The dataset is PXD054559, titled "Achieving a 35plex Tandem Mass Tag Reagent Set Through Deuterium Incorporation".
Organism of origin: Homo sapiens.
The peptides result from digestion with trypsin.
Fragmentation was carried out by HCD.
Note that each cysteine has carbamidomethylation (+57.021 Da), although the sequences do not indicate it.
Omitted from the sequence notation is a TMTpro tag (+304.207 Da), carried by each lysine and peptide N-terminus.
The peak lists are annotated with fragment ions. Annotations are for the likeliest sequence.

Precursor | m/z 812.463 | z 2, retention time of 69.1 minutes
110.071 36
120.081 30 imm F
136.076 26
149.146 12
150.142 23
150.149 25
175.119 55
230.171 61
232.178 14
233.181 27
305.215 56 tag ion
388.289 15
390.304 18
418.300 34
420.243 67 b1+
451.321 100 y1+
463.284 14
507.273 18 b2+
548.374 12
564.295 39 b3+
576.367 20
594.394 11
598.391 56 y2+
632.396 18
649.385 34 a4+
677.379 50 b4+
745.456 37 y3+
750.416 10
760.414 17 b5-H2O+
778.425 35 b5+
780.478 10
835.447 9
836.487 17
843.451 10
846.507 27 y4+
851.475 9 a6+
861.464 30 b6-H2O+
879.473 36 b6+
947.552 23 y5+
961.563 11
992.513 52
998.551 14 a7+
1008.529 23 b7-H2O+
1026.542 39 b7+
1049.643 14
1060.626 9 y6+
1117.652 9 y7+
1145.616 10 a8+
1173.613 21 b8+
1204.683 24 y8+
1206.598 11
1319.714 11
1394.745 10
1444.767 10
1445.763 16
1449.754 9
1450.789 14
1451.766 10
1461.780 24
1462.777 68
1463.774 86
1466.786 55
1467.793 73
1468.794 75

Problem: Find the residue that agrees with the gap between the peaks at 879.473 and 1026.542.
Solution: Here the gap is 147.069, a match for phenylalanine (F) with its residue mass of 147.068.

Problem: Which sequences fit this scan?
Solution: DSGLTTFFK
Assignment confidence: 0.99
Next best: none found